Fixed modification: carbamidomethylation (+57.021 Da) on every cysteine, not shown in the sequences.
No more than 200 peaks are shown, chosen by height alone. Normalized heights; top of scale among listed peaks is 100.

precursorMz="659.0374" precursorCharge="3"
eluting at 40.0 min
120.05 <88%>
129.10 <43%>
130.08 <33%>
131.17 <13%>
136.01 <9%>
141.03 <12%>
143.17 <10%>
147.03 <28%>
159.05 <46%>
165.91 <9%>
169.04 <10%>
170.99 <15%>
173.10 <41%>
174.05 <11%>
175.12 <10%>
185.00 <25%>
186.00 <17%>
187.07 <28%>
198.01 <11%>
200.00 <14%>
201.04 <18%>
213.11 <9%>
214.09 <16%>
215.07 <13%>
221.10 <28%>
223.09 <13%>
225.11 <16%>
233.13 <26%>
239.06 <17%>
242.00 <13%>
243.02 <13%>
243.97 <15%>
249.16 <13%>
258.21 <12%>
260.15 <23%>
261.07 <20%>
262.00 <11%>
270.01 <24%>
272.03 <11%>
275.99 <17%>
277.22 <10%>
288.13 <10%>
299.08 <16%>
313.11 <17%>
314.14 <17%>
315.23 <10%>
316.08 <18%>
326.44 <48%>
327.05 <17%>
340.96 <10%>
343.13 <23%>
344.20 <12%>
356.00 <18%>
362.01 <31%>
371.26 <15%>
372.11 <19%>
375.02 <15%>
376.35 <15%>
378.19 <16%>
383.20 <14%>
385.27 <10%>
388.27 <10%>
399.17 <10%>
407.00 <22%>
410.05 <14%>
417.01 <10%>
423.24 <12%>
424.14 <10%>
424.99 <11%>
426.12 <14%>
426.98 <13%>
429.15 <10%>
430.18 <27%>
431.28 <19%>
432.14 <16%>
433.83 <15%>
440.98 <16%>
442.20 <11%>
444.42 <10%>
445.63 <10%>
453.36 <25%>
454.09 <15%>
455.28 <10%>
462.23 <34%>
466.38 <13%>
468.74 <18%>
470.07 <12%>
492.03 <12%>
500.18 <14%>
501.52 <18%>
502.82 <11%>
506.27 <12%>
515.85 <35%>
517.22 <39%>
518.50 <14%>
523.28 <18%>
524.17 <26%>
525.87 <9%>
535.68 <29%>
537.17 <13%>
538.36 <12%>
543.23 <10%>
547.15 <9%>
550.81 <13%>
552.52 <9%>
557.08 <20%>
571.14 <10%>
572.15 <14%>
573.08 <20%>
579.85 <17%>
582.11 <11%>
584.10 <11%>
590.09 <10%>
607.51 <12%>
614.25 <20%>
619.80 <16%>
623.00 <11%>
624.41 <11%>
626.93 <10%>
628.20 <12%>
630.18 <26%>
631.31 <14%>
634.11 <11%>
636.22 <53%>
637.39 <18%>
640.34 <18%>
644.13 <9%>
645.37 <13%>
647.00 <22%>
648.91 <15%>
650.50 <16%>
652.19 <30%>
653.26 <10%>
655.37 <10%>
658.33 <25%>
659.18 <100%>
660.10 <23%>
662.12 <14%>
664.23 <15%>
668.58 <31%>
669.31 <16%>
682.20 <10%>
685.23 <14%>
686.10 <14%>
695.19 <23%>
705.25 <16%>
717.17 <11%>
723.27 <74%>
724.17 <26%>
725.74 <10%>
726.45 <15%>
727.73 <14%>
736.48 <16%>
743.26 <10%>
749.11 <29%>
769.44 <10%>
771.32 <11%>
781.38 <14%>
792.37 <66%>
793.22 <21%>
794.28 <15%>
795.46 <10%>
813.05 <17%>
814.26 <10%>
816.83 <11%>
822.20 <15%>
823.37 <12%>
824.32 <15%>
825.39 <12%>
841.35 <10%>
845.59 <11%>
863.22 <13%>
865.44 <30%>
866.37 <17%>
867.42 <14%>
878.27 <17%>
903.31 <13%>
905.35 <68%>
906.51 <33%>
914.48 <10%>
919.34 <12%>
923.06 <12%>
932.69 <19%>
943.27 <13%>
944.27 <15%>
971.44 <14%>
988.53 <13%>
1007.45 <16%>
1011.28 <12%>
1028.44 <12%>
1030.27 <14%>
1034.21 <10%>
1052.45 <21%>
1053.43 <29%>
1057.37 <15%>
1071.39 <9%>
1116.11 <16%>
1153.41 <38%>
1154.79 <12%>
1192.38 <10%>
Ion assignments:
147.03,y1
260.15,y2
159.05,y3 2+
430.18,y4
517.22,y5
645.37,y6
792.37,y7
905.35,y8
626.93,y11 2+
726.45,y13 2+
239.06,b2
524.17,b5
652.19,b6
723.27,b7
362.01,b7 2+
462.23,b9 2+
535.68,b10 2+
129.10,y1-H2O
705.25,b7-H2O
1052.45,y9 or b10-H2O
120.05,immonium F
653.26,b6 iso1
724.17,b7 iso1
793.22,y7 iso1
906.51,y8 iso1
Putative peptide: HTSVVQAVTFIFQSLGIK (near certain)
Modifications: none; Chemical formula: C92H147N23O25; Theoretical neutral mass: 1974.0938 Da; Error: -1.8 ppm; Share of listed intensity explained: 23%; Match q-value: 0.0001; Order not shown by the fragments: H1-T2, S3-V5, V8-T9

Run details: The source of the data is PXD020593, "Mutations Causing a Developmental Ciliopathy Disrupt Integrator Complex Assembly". The study's record names Drosophila melanogaster and Homo sapiens. Conditions of this sample: strain: S2. Enzymatic digestion was performed using trypsin. MS instrument: Orbitrap Fusion. Fragment tolerance: 0.5 m/z.